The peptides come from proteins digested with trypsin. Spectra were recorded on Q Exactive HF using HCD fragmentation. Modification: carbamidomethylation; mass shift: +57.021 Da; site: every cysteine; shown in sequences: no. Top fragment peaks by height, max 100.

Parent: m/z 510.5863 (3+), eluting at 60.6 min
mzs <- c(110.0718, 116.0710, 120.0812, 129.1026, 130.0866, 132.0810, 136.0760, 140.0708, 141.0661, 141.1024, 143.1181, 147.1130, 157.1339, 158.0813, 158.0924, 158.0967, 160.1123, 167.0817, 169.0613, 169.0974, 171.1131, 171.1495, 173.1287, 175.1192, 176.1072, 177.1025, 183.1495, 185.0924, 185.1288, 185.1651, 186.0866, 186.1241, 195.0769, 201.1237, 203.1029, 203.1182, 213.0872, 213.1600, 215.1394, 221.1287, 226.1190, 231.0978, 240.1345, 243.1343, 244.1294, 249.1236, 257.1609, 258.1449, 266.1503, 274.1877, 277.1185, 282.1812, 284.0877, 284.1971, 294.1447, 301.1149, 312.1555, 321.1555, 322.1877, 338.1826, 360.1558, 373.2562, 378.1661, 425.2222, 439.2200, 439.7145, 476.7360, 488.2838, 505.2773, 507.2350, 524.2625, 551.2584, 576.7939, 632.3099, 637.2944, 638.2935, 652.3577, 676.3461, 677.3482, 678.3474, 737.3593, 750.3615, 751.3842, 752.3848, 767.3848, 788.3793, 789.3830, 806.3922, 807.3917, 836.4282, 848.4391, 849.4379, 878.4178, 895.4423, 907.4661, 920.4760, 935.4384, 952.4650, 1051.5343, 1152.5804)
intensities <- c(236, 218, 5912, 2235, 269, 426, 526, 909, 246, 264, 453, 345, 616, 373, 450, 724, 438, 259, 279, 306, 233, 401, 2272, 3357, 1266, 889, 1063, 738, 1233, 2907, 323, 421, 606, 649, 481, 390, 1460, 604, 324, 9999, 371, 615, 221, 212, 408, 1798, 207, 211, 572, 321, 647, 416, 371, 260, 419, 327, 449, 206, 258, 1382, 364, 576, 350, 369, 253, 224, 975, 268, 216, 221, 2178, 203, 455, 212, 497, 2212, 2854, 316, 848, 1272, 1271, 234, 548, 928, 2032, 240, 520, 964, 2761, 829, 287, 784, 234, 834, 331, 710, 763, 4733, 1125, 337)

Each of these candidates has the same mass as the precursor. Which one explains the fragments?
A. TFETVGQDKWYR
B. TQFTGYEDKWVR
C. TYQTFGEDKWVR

A, sequence TFETVGQDKWYR.

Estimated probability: 99%
Explained peaks:
221.1287 → a2
120.0812 → imm(F)
952.4650 → y7
175.1192 → y1
652.3577 → y4
173.1287 → internal TV-CO
524.2625 → y3
767.3848 → y5
249.1236 → b2
213.0872 → internal ET-H2O
338.1826 → y2
1051.5343 → y8
476.7360 → y7^2
895.4423 → y6
935.4384 → y7-NH3
201.1237 → internal TV
277.1185 → internal FE
231.0978 → internal ET
136.0760 → imm(Y)
203.1029 → internal ET-CO
576.7939 → y9^2
158.0924 → y1-NH3
244.1294 → internal DK
360.1558 → b3-H2O
378.1661 → b3
1152.5804 → y9
301.1149 → internal GQD
186.0866 → internal GQ
439.2200 → y6-H2O^2
750.3615 → y5-NH3
878.4178 → y6-NH3
439.7145 → y6-NH3^2
240.1345 → internal TVG-H2O
507.2350 → y3-NH3
632.3099 → y10-H2O^2
258.1449 → internal TVG
321.1555 → y2-NH3